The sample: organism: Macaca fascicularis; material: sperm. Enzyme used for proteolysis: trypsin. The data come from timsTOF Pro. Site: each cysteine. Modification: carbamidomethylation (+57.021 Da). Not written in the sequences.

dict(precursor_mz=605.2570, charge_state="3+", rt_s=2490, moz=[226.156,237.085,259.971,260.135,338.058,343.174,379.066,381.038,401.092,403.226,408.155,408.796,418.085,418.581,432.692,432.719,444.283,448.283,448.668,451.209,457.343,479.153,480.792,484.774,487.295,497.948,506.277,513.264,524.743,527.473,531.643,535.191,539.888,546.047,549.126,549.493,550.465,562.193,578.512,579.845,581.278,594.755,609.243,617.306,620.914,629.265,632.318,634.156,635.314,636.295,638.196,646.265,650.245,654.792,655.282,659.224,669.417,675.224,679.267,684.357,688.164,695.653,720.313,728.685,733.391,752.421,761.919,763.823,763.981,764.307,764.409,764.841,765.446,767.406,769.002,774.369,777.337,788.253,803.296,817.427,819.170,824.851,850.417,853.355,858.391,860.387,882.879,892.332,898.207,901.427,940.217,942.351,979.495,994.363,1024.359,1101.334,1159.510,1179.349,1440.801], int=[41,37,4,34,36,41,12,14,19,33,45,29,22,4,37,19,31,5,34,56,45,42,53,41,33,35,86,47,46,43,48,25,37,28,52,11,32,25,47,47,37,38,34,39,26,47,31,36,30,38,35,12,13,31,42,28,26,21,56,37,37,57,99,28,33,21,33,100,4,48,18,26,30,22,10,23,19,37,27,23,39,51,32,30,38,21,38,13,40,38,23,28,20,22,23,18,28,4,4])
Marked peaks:
| m/z | ion |
|---|---|
| 506.277 | y4 |
| 635.314 | y5 |
| 901.427 | y7 |
| 451.209 | y7++ |
| 524.743 | y8++ |
| 654.792 | y10++ |
| 720.313 | y11++ |
| 763.823 | y12++ |
| 617.306 | y5-H2O |
| 1159.510 | y9-H2O |
| 646.265 | y10-NH3++ |
| 1024.359 | b8-H2O |
| 260.135 | a2 |
Interpretation: TWSMMEFEHEPHPR - 0.99
Mods: none; Calculated mass: 1812.7712 Da; Precursor error: -12.1 ppm; Matched intensity: 19%; Cleavages seen: 7 of 13; Observed mass: 1812.749 Da; Order not shown by the fragments: T1-W2, M5-E6, E8-H9, P11-R14